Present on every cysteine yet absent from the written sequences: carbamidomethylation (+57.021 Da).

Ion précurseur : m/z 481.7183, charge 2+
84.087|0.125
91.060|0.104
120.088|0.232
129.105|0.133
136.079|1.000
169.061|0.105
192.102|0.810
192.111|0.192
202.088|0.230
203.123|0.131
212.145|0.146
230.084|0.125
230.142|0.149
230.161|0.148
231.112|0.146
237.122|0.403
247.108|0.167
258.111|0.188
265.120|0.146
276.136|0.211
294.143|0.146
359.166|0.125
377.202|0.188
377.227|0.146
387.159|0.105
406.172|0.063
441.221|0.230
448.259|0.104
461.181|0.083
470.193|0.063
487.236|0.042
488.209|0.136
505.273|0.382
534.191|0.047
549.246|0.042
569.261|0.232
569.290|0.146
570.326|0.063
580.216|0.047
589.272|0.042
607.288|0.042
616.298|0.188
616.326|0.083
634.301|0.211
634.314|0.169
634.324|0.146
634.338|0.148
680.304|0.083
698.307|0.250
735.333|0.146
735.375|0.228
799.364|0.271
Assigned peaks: 294.143 y(2) | 441.221 y(3) | 698.307 y(6) | 799.364 y(7) | 265.120 b(2) | 276.136 y(2)-H2O | 505.273 y(5)-CH4SO | 634.314 y(6)-CH4SO | 680.304 y(6)-H2O | 247.108 b(2)-H2O | 237.122 a(2) | 136.079 imm(Y)
Likeliest peptide: YTEGAFM(+15.99)K 98%
Mods: oxidation on M7 | Formula: C43H63N9O14S | Monoisotopic mass: 961.4215 Da | Precursor error: +0.5 ppm | Matched intensity: 37% | Bonds covered: 4 of 7 | Protein match: Isocitrate dehydrogenase [NADP] (icd, P56063) | Location: 245-252 | Organism: Helicobacter pylori

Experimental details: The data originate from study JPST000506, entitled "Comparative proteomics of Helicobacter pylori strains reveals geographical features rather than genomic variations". Peptides were generated by digestion with trypsin.